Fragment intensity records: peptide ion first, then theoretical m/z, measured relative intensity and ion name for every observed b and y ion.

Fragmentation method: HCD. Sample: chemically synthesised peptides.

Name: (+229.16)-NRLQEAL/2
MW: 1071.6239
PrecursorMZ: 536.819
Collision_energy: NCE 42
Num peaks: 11
132.102 471 y1
203.139 359 y2
344.213 135 b1
371.232 314 b4 2+
435.753 999 b5 2+
471.272 337 b6 2+
500.314 258 b2
613.398 225 b3
729.425 135 y6
741.457 79 b4
870.500 146 b5

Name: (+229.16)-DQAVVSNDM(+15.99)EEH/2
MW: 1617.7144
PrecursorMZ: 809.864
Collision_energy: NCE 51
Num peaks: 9
156.077 999 y1
285.119 50 y2
345.197 509 b1
473.256 679 b2
544.293 869 b3
643.361 400 b4
742.430 90 b5
829.462 20 b6
1058.532 10 b8

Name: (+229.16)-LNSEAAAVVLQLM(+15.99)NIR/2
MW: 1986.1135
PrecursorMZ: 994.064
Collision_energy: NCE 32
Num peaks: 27
175.119 470 y1
288.203 100 y2
343.254 999 b1
402.246 130 y3
457.297 480 b2
544.329 230 b3
549.281 70 y4
662.365 80 y5
673.372 779 b4
744.409 569 b5
790.424 150 y6
815.446 609 b6
886.483 779 b7
903.508 220 y7
1002.576 290 y8
1084.620 659 b9
1101.645 190 y9
1172.682 210 y10
1197.704 340 b10
1243.719 170 y11
1314.756 220 y12
1325.763 250 b11
1438.847 140 b12
1443.799 70 y13
1530.831 100 y14
1644.874 230 y15
1813.009 60 b15

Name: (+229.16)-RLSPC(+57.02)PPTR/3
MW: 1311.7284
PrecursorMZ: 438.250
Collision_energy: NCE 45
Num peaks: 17
175.119 999 y1
193.639 360 b1 2+
235.640 30 y4 2+
250.181 50 b2 2+
276.167 40 y2
293.697 280 b3 2+
342.224 40 b4 2+
373.219 350 y3
386.271 150 b1
422.239 280 b5 2+
470.272 549 y4
586.387 30 b3
630.303 90 y5
683.440 30 b4
727.356 130 y6
814.388 50 y7
927.472 50 y8

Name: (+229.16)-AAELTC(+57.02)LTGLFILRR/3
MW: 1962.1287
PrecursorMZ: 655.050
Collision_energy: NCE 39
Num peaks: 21
175.119 999 y1
301.207 214 b1
352.732 71 y5 2+
372.244 143 b2
409.274 71 y6 2+
437.785 143 y7 2+
444.304 71 y3
488.309 214 y8 2+
501.287 714 b3
544.851 71 y9 2+
557.388 71 y4
614.371 571 b4
624.866 71 y10 2+
704.457 143 y5
715.419 500 b5
731.932 143 y12 2+
831.972 143 y14 2+
874.562 143 y7
875.449 285 b6
895.016 214 b14 2+
975.610 143 y8

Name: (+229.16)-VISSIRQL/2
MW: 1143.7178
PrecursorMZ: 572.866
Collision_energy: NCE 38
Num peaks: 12
132.102 290 y1
260.160 150 y2
329.239 899 b1
416.262 120 y3
442.323 400 b2
443.290 979 b6 2+
507.319 509 b7 2+
529.355 440 b3
616.387 999 b4
703.410 509 y6
729.471 440 b5
816.494 859 y7

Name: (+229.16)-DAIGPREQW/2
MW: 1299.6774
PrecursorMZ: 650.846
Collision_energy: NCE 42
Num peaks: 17
205.097 110 y1
333.156 40 y2
345.197 749 b1
416.234 999 b2
420.250 250 b6 2+
462.198 10 y3
484.772 90 b7 2+
529.318 799 b3
548.801 60 b8 2+
586.340 939 b4
618.299 20 y4
683.393 60 b5
715.352 110 y5
772.374 260 y6
885.458 190 y7
956.495 989 y8
968.536 20 b7

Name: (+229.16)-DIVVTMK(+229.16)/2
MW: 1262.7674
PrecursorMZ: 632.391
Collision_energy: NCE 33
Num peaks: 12
345.197 999 b1
376.276 440 y1
458.281 709 b2
507.316 310 y2
557.350 789 b3
608.364 719 y3
656.418 579 b4
707.432 579 y4
757.466 200 b5
806.501 350 y5
888.506 60 b6
919.585 200 y6

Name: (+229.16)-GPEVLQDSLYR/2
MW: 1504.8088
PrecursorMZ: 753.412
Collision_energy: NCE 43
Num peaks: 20
175.119 719 y1
287.192 370 b1
338.182 130 y2
384.244 30 b2
451.266 80 y3
513.287 629 b3
538.298 999 y4
612.355 639 b4
653.325 70 y5
725.440 260 b5
781.384 60 y6
853.498 60 b6
894.468 70 y7
968.525 200 b7
993.536 90 y8
1055.557 90 b8
1122.579 20 y9
1168.641 20 b9
1219.632 70 y10
1331.704 60 b10

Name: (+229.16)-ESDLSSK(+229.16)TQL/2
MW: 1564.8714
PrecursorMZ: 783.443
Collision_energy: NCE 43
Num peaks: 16
260.160 10 y2
359.213 340 b1
361.208 20 y3
446.245 130 b2
561.272 999 b3
603.343 80 b7 2+
653.866 50 b8 2+
674.356 220 b4
717.896 30 b9 2+
761.388 210 b5
805.498 60 y5
848.420 100 b6
892.530 90 y6
1005.614 70 y7
1120.641 30 y8
1207.673 50 y9

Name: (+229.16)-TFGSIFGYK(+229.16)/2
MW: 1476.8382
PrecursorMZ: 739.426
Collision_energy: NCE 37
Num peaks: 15
331.218 470 b1
376.276 999 y1
478.286 290 b2
535.308 180 b3
539.339 200 y2
596.361 470 y3
622.340 509 b4
735.424 440 b5
743.429 480 y4
856.513 230 y5
882.492 230 b6
939.514 220 b7
1000.567 240 y7
1102.577 160 b8
1147.635 210 y8

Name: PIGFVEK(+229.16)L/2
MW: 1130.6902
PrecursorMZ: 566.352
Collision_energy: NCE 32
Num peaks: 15
211.144 280 b2
268.166 260 b3
359.239 10 y4 2+
415.234 200 b4
432.773 10 y5 2+
489.360 230 y2
500.805 100 b7 2+
514.302 50 b5
517.826 20 y7 2+
618.402 480 y3
643.345 20 b6
717.471 440 y4
864.539 130 y5
921.561 999 y6
1034.645 120 y7